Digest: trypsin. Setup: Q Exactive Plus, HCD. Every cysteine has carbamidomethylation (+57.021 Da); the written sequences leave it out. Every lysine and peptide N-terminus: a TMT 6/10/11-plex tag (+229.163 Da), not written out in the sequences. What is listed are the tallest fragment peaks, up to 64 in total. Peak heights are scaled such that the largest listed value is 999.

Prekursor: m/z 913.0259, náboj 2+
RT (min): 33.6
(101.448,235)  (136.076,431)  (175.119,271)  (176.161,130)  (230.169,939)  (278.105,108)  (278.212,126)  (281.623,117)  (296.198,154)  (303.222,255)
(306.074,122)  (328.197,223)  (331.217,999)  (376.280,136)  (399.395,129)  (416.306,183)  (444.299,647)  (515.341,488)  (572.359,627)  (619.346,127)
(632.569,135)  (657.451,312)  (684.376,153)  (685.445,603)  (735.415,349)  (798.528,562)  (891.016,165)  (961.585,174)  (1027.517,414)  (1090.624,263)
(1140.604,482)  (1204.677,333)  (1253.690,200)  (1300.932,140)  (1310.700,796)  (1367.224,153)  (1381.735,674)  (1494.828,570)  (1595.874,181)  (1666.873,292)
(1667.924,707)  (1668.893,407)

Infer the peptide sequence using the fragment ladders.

The precursor appears at m/z 913.0259 with charge 2+; its neutral mass is 1824.037 Da.

y series from the C-terminal end, starting value H2O + H+ (19.018):
y1 175.119: +156.101 = R
y ion 735.415: +560.296 = an unassigned stretch
y ion 1027.517: +292.102 = possibly E + Y (order not shown)
y ion 1140.604: +113.087 = L/I
y ion 1253.690: +113.086 = L/I
y ion 1310.700: +57.010 = G
y ion 1381.735: +71.035 = A
y ion 1494.828: +113.093 = L/I
Intact peptide (MH+) less the final y ion: 330.22 = T with the terminal +229.16

b ladder as read from the N-terminus, with a proton (1.007) as the base:
b1 331.217: +330.210 = T with the terminal +229.16
b2 444.299: +113.082 = L/I
b3 515.341: +71.042 = A
b4 572.359: +57.018 = G
b5 685.445: +113.086 = L/I
b6 798.528: +113.083 = L/I
b7 961.585: +163.057 = Y
b8 1090.624: +129.039 = E
b9 1204.677: +114.053 = N

b 1204.677 plus y 175.119 differs from the neutral mass plus two protons by 446.26 = an unassigned stretch

Sequence with mass gaps: TLAGLLYEN<446.26>R. L is written for L/I.

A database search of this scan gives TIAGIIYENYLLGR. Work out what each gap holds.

Gap 446.26 -> YLLG (446.253)
Calculated mass 1824.035 Da; observed 1824.037 Da.

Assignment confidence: 0.99
Peak assignments:
| m/z | ion |
|---|---|
| 175.119 | y1 |
| 735.415 | y6 |
| 1027.517 | y8 |
| 1140.604 | y9 |
| 1253.690 | y10 |
| 1310.700 | y11 |
| 1381.735 | y12 |
| 1494.828 | y13 |
| 331.217 | b1 |
| 444.299 | b2 |
| 515.341 | b3 |
| 572.359 | b4 |
| 685.445 | b5 |
| 798.528 | b6 |
| 961.585 | b7 |
| 1090.624 | b8 |
| 1204.677 | b9 |
| 328.197 | y3-NH3 |
| 303.222 | a1 |
| 416.306 | a2 |
| 657.451 | a5 |
| 136.076 | imm(Y) |
| 230.169 | intact tag |